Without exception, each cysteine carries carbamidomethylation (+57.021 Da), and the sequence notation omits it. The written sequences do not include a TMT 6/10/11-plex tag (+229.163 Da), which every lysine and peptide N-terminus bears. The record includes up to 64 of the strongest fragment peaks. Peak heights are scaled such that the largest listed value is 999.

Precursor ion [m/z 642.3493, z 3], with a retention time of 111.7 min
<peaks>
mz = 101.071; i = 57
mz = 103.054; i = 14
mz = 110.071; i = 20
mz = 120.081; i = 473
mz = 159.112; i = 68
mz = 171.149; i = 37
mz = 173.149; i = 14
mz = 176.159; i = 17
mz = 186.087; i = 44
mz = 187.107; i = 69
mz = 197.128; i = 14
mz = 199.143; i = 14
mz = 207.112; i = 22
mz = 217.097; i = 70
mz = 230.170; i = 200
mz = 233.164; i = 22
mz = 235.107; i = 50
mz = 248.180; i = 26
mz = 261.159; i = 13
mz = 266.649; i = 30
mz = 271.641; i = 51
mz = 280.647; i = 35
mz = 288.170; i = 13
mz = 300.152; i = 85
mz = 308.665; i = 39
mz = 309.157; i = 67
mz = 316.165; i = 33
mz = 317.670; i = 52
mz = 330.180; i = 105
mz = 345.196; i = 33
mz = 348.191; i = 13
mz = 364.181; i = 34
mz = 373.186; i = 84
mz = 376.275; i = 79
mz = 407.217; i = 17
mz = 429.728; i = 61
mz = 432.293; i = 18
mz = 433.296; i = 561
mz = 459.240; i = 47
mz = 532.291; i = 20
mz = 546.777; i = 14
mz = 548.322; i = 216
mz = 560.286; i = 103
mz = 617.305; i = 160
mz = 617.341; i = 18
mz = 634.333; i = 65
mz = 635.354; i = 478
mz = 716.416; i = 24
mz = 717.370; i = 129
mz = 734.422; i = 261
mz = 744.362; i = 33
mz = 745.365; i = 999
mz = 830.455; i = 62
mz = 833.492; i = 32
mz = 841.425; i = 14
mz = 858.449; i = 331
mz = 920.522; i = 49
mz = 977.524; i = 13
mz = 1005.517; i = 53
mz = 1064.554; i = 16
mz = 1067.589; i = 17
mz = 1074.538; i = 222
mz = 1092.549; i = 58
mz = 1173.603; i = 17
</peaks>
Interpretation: DNTGQIFSVVSN[Deamidated]GK (99%)
Mods: deamidation on N12; Elemental formula: C78[13C]8H139N19[15N]2O28; Precursor error: -2.4 ppm; Bonds covered: 13 of 13; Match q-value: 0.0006; Protein: Thrombospondin-1 (Thbs1, P35441); Observed mass: 1924.026 Da
Explained peaks: y1 at 376.28, y2 at 433.30, y3 at 548.32, y4 at 635.35, y5 at 734.42, y6 at 833.49, y7 at 920.52, y8 at 1067.59, b1 at 345.20, b2 at 459.24, b3 at 560.29, b4 at 617.31, b5 at 745.37, b6 at 858.45, b7 at 1005.52, b8 at 1092.55, y4-H2O at 617.34, y5-H2O at 716.42, b6-NH3 at 841.43, b8-H2O at 1074.54, b9-H2O at 1173.60, a3 at 532.29, a5 at 717.37, a6 at 830.46, a7 at 977.52, a8 at 1064.55, internal SV-CO at 159.11, internal VV-CO at 171.15, internal GQ at 186.09, internal SV at 187.11, internal VV at 199.14, internal FS-CO at 207.11, internal FS-H2O at 217.10, internal IF-CO at 233.16, internal FS at 235.11, internal IF at 261.16, internal IFS-H2O at 330.18, internal IFS at 348.19, imm. Q at 101.07, imm. F at 120.08, cleaved tag at 230.17

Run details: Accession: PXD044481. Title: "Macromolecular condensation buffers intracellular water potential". The sample under study is from Mus musculus. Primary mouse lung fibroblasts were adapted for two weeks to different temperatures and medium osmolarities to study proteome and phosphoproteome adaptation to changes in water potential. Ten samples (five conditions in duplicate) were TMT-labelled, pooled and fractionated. The proteins underwent trypsin digestion. Instrument: Q Exactive; fragmentation: HCD.